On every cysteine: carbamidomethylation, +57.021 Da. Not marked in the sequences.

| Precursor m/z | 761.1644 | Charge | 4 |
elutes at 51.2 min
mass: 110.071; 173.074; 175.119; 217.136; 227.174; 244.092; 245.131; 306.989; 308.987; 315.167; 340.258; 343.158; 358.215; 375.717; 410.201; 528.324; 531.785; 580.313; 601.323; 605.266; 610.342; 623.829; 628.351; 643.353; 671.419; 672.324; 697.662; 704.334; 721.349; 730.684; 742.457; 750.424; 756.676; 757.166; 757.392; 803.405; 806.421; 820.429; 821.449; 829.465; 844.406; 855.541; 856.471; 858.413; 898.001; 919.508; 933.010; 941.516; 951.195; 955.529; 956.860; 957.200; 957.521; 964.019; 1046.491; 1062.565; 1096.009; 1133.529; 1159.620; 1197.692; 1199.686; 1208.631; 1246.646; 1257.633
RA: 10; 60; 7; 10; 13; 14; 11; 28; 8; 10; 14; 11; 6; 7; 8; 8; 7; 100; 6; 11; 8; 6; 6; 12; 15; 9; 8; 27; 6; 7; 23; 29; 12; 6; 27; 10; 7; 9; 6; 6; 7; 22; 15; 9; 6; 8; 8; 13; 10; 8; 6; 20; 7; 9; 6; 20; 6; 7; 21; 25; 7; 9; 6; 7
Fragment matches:
110.071	imm(H)
175.119	y1
340.258	int. LLL
375.717	y8++
410.201	int. PPSGA
531.785	y12++
580.313	y13++
623.829	y14++
628.351	b18+++
750.424	y8
756.676	p-H2O++++
821.449	y9
933.010	b18-H2O++
956.860	y30+++
957.200	y30+++ iso1
1062.565	y12
1159.620	y13
1208.631	y26++
1246.646	y14
Peptide call: [Acetyl]-MLLLLPEAGRPALSPGHSPPSGAPGPPAGVR 0.90
Molecular formula: C136H221N39O38S
Monoisotopic mass: 3040.6280 Da
Backbone bonds with an ion: 8 of 30
From protein: von Willebrand factor C and EGF domain-containing protein (VWCE, Q96DN2)
Protein's organism: Homo sapiens
Observed mass: 3040.628 Da

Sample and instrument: The sample was prepared from Homo sapiens. The proteins had been digested by trypsin. The fragments were produced by HCD.